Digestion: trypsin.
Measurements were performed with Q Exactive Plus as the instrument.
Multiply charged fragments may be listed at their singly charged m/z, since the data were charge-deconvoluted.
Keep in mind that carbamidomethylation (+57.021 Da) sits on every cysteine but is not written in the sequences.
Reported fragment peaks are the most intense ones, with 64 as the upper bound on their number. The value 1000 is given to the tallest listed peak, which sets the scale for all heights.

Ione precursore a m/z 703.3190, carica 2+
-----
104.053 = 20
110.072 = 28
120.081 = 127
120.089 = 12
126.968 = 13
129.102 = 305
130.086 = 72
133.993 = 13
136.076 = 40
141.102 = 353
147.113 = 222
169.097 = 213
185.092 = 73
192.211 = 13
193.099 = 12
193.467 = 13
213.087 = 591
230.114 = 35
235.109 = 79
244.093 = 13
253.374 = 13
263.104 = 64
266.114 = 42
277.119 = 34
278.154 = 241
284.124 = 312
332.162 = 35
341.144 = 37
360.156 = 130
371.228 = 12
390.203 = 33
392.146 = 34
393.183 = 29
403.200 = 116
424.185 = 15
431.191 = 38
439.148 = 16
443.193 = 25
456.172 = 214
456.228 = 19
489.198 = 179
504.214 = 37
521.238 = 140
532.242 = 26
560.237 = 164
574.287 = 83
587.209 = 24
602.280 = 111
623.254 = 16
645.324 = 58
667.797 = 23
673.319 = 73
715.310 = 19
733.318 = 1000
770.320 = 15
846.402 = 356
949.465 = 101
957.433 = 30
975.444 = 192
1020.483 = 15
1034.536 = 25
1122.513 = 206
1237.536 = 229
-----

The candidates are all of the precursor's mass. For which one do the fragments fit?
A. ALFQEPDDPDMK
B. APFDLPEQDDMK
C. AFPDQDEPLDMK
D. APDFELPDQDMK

Select D (APDFELPDQDMK).

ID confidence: 0.99
Ions assigned: {"imm(M)": 104.053, "imm(F)": 120.081, "y1-H2O": 129.102, "y1-NH3": 130.086, "a2": 141.102, "y1": 147.113, "b2": 169.097, "PD-CO internal": 185.092, "PD internal": 213.087, "DF-CO internal": 235.109, "DQ internal": 244.093, "DF internal": 263.104, "b3-H2O": 266.114, "FE internal": 277.119, "y2": 278.154, "b3": 284.124, "PDQ internal": 341.144, "PDF internal": 360.156, "FEL internal": 390.203, "DFE internal": 392.146, "y3": 393.183, "a4": 403.200, "b4": 431.191, "PDQD internal": 456.172, "PDFE internal": 489.198, "y4-NH3": 504.214, "y4": 521.238, "a5": 532.242, "b5": 560.237, "PDQDM internal": 587.209, "PDFEL internal": 602.280, "a6": 645.324, "y11²⁺": 667.797, "b6": 673.319, "y6-H2O": 715.310, "y6": 733.318, "y7": 846.402, "y8-H2O": 957.433, "y8": 975.444, "y9": 1122.513, "y10": 1237.536}